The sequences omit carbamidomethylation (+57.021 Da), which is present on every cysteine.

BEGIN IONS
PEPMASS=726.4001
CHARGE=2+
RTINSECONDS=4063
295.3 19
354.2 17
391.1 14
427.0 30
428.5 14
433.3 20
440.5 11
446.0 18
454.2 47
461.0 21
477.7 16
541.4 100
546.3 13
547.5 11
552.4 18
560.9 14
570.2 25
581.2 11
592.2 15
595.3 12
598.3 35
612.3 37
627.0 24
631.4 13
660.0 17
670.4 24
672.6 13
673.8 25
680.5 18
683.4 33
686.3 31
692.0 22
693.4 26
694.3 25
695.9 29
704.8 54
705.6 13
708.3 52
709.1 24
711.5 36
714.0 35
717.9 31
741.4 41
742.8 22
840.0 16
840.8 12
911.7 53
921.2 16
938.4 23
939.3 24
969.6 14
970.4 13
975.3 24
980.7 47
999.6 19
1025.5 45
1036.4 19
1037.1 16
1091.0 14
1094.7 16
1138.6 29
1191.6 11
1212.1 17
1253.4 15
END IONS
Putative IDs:
* SLLINAVEASCIR[Label:13C(6)] (confidence 99%)
Modified residues: a heavy SILAC label on R13 | Error: -3.6 ppm | Matched intensity: 29% | Bonds covered: 5 of 12 | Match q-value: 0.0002 | Observed mass: 1450.786 Da | Residues whose order the peaks leave open: S1-L3, N5-V7, A9-S10, C11-R13
Fragment annotation:
m/z 454.2: y3
m/z 612.3: y5
m/z 741.4: y6
m/z 1025.5: y9
m/z 1138.6: y10
m/z 711.5: b7
m/z 693.4: b7-H2O
m/z 541.4: y4 or b5
m/z 595.3: y5-NH3 or b6-NH3
m/z 911.7: y8 or b9
m/z 717.9: parent-H2O 2+

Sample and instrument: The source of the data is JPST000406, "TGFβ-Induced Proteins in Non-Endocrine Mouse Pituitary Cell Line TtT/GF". Sampled organism(s): Mus musculus. Sample details: strain: TtT/GF; material: cultured cells; silac mix: vehicle (light) and TGFβ (heavy); fraction: fraction 10. The proteins were cleaved with trypsin. Acquisition was done on LTQ Orbitrap. The fragment scans are low resolution (about ±0.5 m/z).